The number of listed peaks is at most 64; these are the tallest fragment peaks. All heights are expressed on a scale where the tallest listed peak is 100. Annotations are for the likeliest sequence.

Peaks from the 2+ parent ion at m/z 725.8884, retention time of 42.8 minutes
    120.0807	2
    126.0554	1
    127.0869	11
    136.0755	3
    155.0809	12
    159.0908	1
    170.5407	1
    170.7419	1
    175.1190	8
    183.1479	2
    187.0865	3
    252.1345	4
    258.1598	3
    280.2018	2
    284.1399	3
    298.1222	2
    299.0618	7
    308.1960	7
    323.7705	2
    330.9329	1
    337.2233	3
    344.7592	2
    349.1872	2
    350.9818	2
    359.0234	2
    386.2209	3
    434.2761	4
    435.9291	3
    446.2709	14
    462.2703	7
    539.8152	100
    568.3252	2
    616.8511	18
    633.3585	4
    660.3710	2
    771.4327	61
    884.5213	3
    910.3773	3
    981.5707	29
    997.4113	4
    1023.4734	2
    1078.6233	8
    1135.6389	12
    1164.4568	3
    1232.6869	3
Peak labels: 127.0869 -> int PG-CO, 155.0809 -> int PG, 175.1190 -> y1, 252.1345 -> int PGP, 298.1222 -> b3-H2O, 308.1960 -> int PPI, 349.1872 -> int PGPP, 386.2209 -> y7 2+, 446.2709 -> y4, 462.2703 -> int PGPPI, 539.8152 -> y10 2+, 568.3252 -> y11 2+, 616.8511 -> y12 2+, 633.3585 -> int PPIPLD, 660.3710 -> y13 2+, 771.4327 -> y7, 884.5213 -> y8, 981.5707 -> y9, 1078.6233 -> y10, 1135.6389 -> y11, 1232.6869 -> y12
Likeliest peptide: MSPGPPIPLDIASR
Chance of being right: 0.99
Modified residues: none; Share of listed intensity explained: 83%; Species: Homo sapiens; Neutral mass: 1449.762 Da; Order not fixed by the main ion series: P8-D10, I11-S13

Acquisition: In terms of species, the sample is from Homo sapiens. enzyme=trypsin. Fragmented using HCD.